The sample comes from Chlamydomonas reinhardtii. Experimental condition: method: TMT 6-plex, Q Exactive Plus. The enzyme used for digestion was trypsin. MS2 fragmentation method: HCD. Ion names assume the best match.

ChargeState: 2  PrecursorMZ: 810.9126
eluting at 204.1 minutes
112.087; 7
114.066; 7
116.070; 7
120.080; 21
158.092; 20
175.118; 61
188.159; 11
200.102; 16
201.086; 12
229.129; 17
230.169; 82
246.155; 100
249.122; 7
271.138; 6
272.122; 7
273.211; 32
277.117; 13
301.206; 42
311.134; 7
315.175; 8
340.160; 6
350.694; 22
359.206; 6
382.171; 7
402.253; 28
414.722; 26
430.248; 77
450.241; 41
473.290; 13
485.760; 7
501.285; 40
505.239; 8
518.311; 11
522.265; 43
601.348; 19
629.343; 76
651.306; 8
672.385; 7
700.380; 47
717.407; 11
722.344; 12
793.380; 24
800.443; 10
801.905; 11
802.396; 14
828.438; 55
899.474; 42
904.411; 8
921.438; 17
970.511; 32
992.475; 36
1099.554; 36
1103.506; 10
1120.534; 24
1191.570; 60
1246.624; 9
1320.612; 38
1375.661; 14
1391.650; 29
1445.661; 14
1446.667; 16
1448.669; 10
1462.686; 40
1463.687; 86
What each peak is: 175.118 [y1 +R], 246.155 [y2 +A], 522.265 [y4 +FE], 651.306 [y5 +E], 722.344 [y6 +A], 793.380 [y7 +A], 921.438 [y8 +Q], 992.475 [y9 +A], 1120.534 [y10 +Q], 1191.570 [y11 +A], 1320.612 [y12 +E], 301.206 [b1 +[+229.1629]-A], 430.248 [b2 +E], 501.285 [b3 +A], 629.343 [b4 +Q], 700.380 [b5 +A], 828.438 [b6 +Q], 899.474 [b7 +A], 970.511 [b8 +A], 1099.554 [b9 +E], 1246.624 [b10 +F], 1375.661 [b11 +E], 158.092 [y1-NH3], 229.129 [y2-NH3], 505.239 [y4-NH3], 904.411 [y8-NH3], 1103.506 [y10-NH3], 273.211 [a1], 402.253 [a2], 473.290 [a3], 601.348 [a4], 672.385 [a5], 800.443 [a6], 801.905 [precursor-H2O²⁺], 802.396 [precursor-NH3²⁺], 200.102 [int(AQ)], 201.086 [int(EA)], 249.122 [int(EF-CO)], 271.138 [int(AQA)], 272.122 [int(AAE)], 277.117 [int(EF)], 112.087 [imm(R-NH3)], 120.080 [imm(F)], 230.169 [cleaved tag]
Proposed peptide: [+229.1629]-AEAQAQAAEFEAR
Confidence: 99%
Could also be: nothing close
Modified residues: a TMT 6/10/11-plex tag on the N-terminus
Elemental formula: C66[13C]4H110N19[15N]O24
Error: +0.0 ppm
Cleavages seen: 12 of 12
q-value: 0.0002
Precursor neutral mass: 1619.811 Da
Residues the ladder does not order: none